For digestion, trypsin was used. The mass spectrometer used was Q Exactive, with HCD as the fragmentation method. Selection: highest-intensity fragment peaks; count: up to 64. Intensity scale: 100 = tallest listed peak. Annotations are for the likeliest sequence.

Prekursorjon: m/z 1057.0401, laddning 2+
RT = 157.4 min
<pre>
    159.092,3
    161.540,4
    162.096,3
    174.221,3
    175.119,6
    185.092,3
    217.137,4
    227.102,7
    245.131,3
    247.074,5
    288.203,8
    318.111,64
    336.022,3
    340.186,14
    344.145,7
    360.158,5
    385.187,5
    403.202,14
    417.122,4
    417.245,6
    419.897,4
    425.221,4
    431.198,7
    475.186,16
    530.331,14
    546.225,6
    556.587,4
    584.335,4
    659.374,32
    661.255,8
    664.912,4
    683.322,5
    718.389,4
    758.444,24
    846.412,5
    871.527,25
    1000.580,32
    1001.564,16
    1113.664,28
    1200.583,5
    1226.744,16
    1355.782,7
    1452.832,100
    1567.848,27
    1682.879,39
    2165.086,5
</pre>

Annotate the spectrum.
175.119 is y1 +R, 288.203 is y2 +L, 417.245 is y3 +E, 530.331 is y4 +L, 659.374 is y5 +E, 758.444 is y6 +V, 871.527 is y7 +L, 1000.580 is y8 +E, 1113.664 is y9 +L, 1226.744 is y10 +L, 1355.782 is y11 +E, 1452.832 is y12 +P, 1567.848 is y13 +D, 1682.879 is y14 +D, 318.111 is b3 +ADM, 431.198 is b4 +I, 546.225 is b5 +D, 661.255 is b6 +D, 403.202 is a4, 217.137 is MI-CO internal, 227.102 is PE internal, 245.131 is MI internal, 247.074 is DM internal, 340.186 is PEL internal, 344.145 is IDD internal, 360.158 is DMI internal, 475.186 is DMID internal

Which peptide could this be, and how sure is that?
ADMIDDPELLELVELELR (high, 99%)

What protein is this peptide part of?
Elongation factor Tu (NEMVEDRAFT_v1g229673, A7S8T2), residues 146 to 163.

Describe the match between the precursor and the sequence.
Calculation gives m/z 1057.0403, hence an error of -0.2 ppm.

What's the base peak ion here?
Identity of m/z 1452.832: y12 - the last 12 residues (PELLELVELELR), charge 1+.

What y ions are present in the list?
y1, y2, y3, y4, y5, y6, y7, y8, y9, y10, y11, y12, y13 and y14.